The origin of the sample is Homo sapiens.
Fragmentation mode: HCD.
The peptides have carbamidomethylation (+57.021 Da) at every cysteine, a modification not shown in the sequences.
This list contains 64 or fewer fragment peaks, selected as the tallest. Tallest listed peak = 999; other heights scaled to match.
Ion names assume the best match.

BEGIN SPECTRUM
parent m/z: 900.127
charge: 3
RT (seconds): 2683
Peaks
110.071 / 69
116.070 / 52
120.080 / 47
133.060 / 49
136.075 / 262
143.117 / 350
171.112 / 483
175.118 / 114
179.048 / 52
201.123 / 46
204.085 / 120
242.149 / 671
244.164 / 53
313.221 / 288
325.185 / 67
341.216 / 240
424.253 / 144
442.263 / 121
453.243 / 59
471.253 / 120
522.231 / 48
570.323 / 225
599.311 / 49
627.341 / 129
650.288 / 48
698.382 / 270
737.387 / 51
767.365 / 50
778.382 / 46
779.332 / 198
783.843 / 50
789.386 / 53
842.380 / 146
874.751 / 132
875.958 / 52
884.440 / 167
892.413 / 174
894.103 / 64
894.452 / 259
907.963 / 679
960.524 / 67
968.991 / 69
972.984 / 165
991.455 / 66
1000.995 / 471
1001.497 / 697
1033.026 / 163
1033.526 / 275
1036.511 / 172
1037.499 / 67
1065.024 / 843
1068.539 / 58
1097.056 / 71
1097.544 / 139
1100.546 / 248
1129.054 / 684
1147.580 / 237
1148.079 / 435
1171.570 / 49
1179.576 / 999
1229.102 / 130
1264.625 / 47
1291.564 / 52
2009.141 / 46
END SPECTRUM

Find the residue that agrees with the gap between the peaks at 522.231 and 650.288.
A gap of 128.057 fits glutamine (Q), residue mass 128.059.

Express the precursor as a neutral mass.
2697.359 Da, i.e. (m/z − 1.00728) × 3.

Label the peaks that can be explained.
y1 +R: 175.118
y4 +AM[+15.9949]E: 522.231
y5 +Q: 650.288
y6 +E: 779.332
y7 +L: 892.413
y15^2: 907.963
y17^2 +GE: 1000.995
y18^2 +A: 1036.511
y19^2 +G: 1065.024
y20^2 +A: 1100.546
y21^2 +G: 1129.054
y22^2 +T: 1179.576
y23^2 +V: 1229.102
y24^2 +A: 1264.625
b2 +VA: 171.112
b3 +A: 242.149
b4 +V: 341.216
b5 +T: 442.263
b7 +GA: 570.323
b8 +G: 627.341
b9 +A: 698.382
b11 +GE: 884.440
b13 +PS: 1068.539
b20^2: 960.524
y15-64^2: 875.958
y17-64^2: 968.991
y19-64^2: 1033.026
y21-64^2: 1097.056
y22-64^2: 1147.580
b5-18: 424.253
b10-18: 737.387
a2: 143.117
a4: 313.221
precursor-17^3: 894.452
internal VT: 201.123
y17^2 13C: 1001.497
y19-64^2 13C: 1033.526
y22-64^2 13C: 1148.079

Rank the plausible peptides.
1. VAAVTGAGAGEPSRPVCLLLEQAM[+15.9949]ER (99%)

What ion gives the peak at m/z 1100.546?
You are looking at y20^2 at m/z 1100.546, which corresponds to the last 20 residues (AGAGEPSRPVCLLLEQAMER), charge 2+.

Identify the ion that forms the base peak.
m/z 1179.576 is due to y22^2, that is, the last 22 residues (TGAGAGEPSRPVCLLLEQAMER), charge 2+.